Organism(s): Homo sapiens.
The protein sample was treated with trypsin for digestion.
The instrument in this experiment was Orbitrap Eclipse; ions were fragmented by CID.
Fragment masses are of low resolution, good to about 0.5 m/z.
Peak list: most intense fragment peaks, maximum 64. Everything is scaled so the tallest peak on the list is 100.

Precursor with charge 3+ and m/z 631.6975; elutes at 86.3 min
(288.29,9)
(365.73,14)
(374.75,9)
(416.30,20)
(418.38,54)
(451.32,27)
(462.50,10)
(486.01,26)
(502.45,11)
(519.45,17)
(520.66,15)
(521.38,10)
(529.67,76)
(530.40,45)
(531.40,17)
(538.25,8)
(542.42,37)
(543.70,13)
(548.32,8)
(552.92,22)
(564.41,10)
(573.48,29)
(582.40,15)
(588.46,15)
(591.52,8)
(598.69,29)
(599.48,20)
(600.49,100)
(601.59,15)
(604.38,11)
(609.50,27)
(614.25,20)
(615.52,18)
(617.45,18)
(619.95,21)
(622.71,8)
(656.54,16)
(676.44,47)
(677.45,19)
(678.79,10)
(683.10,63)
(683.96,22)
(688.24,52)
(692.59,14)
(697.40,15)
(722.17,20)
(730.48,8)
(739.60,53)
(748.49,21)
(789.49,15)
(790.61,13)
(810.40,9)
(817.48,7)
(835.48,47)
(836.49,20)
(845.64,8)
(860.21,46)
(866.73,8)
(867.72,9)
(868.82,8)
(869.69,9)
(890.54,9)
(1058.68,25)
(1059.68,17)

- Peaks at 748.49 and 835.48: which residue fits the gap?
  Observed difference: 86.99. Matching residue: serine (S). Residue mass: 87.03.

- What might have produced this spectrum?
  [TMTpro]-DGASLSPATLFIQIR, firm

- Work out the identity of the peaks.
  288.29 is y2+; 416.30 is y3+; 676.44 is y5+; 789.49 is y6+; 890.54 is y7+; 1058.68 is y9+; 529.67 is y9++; 573.48 is y10++; 548.32 is b3+; 748.49 is b5+; 835.48 is b6+; 418.38 is b6++; 502.45 is b8++; 552.92 is b9++; 609.50 is b10++; 683.10 is b11++; 739.60 is b12++; 860.21 is b14++; 817.48 is b6-H2O+; 600.49 is b10-H2O++; 730.48 is b5-H2O+ or b12-H2O++; 677.45 is y5+ iso1; 836.49 is b6+ iso1; 1059.68 is y9+ iso1